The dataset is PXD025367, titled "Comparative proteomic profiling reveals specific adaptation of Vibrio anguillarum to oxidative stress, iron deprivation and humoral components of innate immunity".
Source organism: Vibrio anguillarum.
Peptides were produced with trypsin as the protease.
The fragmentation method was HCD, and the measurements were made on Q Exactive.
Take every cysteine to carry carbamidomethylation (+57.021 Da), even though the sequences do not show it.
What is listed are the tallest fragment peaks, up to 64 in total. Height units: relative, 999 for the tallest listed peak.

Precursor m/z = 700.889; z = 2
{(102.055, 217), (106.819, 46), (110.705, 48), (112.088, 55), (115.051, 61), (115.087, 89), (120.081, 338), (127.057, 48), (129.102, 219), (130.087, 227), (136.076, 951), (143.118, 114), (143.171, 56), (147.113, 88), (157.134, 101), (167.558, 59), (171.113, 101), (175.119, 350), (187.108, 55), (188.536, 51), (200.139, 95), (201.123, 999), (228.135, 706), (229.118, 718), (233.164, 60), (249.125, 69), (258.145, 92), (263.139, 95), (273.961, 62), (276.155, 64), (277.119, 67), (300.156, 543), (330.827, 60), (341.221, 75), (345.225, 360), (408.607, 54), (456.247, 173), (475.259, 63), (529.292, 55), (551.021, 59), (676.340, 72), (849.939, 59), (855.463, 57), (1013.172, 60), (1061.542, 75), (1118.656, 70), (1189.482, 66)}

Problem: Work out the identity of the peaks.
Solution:
| m/z | ion |
|---|---|
| 147.113 | y(1) |
| 276.155 | y(2) |
| 115.051 | b(1) |
| 228.135 | b(2) |
| 341.221 | b(3) |
| 456.247 | b(4) |
| 129.102 | y(1)-H2O |
| 130.087 | y(1)-NH3 |
| 258.145 | y(2)-H2O |
| 200.139 | a(2) |
| 102.055 | immonium E |

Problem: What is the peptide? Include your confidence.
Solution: [Carbamyl]-AIIDAILDGSIEK
Confidence: probable

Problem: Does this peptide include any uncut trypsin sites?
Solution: There are none.